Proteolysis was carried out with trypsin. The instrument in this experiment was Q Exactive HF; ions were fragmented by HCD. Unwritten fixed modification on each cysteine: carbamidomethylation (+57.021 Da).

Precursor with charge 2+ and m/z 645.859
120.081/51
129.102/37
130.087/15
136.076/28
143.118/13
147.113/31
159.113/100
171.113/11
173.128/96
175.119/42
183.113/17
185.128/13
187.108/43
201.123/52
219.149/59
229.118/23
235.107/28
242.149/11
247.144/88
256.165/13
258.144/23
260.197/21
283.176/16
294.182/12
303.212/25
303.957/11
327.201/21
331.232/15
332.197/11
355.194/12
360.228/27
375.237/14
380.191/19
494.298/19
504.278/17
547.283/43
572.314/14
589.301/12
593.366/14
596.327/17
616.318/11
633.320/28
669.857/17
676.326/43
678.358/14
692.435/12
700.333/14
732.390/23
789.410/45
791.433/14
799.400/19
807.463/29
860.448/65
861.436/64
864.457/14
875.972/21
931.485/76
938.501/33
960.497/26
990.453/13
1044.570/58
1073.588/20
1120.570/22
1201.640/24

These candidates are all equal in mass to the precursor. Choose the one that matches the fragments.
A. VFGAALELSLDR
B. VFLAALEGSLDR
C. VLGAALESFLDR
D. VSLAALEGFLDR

B, i.e. VFLAALEGSLDR. Matched b and y ion counts: 5 for A, 10 for B, 2 for C and 3 for D.

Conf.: 0.99
Annotated peaks:
b2	247.144
y9	931.485
y8	860.448
a2	219.149
y10	1044.570
imm(F)	120.081
y7	789.410
y6	676.326
y5	547.283
y1	175.119
b3	360.228
int. GSL	258.144
y11++	596.327
int. LAA	256.165
int. FLA	332.197